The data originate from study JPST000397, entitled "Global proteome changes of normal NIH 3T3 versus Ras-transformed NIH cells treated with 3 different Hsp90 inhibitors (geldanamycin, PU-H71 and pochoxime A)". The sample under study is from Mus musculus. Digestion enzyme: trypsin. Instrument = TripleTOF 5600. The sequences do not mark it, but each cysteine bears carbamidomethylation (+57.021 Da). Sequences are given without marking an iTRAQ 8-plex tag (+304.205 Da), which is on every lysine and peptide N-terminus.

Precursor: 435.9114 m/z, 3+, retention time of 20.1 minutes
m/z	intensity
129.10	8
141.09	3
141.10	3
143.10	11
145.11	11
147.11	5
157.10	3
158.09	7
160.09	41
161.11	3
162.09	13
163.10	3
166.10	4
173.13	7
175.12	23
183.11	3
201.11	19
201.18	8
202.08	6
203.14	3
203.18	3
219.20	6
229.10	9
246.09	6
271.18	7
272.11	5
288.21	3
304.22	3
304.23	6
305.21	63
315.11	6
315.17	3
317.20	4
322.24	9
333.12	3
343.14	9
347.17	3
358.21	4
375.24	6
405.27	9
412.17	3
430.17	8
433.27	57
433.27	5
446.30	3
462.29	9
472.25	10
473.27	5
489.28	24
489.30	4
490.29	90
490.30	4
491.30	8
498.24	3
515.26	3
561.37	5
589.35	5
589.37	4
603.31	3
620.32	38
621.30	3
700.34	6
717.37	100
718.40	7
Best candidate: QGVPMNSLR, 99%
PTMs: only the fixed ones; Elemental formula: C48[13C]7H96N17[15N]O16S; Error: -4.1 ppm; Organism: Mus musculus; Measured neutral mass: 1304.712 Da; Residues the ladder does not order: none
Peak identities: 175.12 = y1 | 288.21 = y2 | 375.24 = y3 | 489.28 = y4 | 620.32 = y5 | 717.37 = y6 | 433.27 = b1 | 490.30 = b2 | 589.37 = b3 | 158.09 = y1-NH3 | 271.18 = y2-NH3 | 358.21 = y3-NH3 | 472.25 = y4-NH3 | 603.31 = y5-NH3 | 700.34 = y6-NH3 | 473.27 = b2-NH3 | 405.27 = a1 | 462.29 = a2 | 561.37 = a3 | 315.11 = MNS-H2O internal | 315.17 = NSL internal | 333.12 = MNS internal | 343.14 = PMN internal